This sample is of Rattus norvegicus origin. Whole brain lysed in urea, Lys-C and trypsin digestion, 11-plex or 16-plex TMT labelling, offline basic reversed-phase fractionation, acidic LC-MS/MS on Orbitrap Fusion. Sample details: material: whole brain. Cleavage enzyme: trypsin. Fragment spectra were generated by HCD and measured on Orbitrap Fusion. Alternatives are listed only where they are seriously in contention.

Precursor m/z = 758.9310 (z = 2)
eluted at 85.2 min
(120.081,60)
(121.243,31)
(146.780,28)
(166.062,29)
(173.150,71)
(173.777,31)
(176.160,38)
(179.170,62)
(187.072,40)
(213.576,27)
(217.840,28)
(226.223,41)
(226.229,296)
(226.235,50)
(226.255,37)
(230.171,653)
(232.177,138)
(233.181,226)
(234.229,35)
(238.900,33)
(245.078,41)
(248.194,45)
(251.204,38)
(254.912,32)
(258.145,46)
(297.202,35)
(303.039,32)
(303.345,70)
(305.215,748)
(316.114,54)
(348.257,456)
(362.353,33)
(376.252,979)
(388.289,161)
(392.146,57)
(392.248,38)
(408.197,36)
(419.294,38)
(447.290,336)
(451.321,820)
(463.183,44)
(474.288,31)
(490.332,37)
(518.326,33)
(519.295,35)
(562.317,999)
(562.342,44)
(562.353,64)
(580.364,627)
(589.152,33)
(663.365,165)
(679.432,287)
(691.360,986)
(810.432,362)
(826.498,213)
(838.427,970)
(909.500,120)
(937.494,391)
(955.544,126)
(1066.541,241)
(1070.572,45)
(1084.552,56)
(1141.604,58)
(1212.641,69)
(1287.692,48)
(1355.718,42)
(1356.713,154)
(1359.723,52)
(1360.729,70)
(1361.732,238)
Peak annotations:
immonium F	120.081
int AD	187.072
int DE	245.078
whole tag	305.215
int ADE	316.114
a1	348.257
b1	376.252
int DEF	392.146
a2	419.294
b2	447.290
y1	451.321
int ADEF	463.183
b3	562.317
y2-H2O	562.353
y2	580.364
a4	663.365
y3	679.432
b4	691.360
a5	810.432
y4	826.498
b5	838.427
a6	909.500
b6	937.494
y5	955.544
b7	1066.541
y6	1070.572
y7	1141.604
Interpretation: [+304.2071]-AADEFVEK[+304.2071], confident
Explained intensity: 74%
From protein: Hydroxyacyl-coenzyme A dehydrogenase, mitochondrial (Hadh, Q9WVK7)
Neutral mass: 1515.847 Da
Order taken from the database: none